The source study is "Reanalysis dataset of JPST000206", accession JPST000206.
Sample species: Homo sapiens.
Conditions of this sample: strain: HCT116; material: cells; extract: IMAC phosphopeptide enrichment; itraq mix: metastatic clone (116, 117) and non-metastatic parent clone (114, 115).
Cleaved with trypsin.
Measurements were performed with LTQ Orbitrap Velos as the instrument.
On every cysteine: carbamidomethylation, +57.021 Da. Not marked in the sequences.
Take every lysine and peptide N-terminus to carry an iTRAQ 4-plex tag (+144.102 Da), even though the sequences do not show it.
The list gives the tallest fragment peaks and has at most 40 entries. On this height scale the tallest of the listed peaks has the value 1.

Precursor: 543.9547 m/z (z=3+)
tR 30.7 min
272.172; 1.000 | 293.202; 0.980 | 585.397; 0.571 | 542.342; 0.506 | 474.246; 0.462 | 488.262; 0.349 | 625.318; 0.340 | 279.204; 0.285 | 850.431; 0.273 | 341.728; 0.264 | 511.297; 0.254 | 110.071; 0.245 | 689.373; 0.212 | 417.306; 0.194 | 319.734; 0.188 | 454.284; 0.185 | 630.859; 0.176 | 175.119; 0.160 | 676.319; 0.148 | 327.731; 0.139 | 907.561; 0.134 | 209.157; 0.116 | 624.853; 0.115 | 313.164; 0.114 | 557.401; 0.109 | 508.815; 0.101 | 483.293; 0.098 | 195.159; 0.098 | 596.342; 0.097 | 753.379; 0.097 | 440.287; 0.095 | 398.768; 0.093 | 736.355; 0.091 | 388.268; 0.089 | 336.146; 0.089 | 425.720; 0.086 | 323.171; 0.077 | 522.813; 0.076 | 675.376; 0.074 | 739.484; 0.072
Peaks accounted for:
mz,ion
175.119,y1
272.172,y2
417.306,b1
209.157,b1(2+)
585.397,b3
293.202,b3(2+)
341.728,b4(2+)
907.561,b6
454.284,b6(2+)
522.813,b7(2+)
596.342,b8(2+)
488.262,y4-H3PO4
625.318,y5-H3PO4
313.164,y5-H3PO4(2+)
753.379,y6-H3PO4
850.431,y7-H3PO4
425.720,y7-H3PO4(2+)
474.246,y8-H3PO4(2+)
630.859,b9-H3PO4(2+)
557.401,a3
511.297,p-H3PO4(3+)
323.171,PPQ internal
110.071,Imm-H
Proposed peptide: KPAPPQHFS[Phospho]PR
P(correct): 99%
Chemical formula: C66[13C]6H113N20[15N]2O19P
Share of listed intensity explained: 72%
Bonds covered: 8 of 10
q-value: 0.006
Organism: Homo sapiens
Measured neutral mass: 1628.842 Da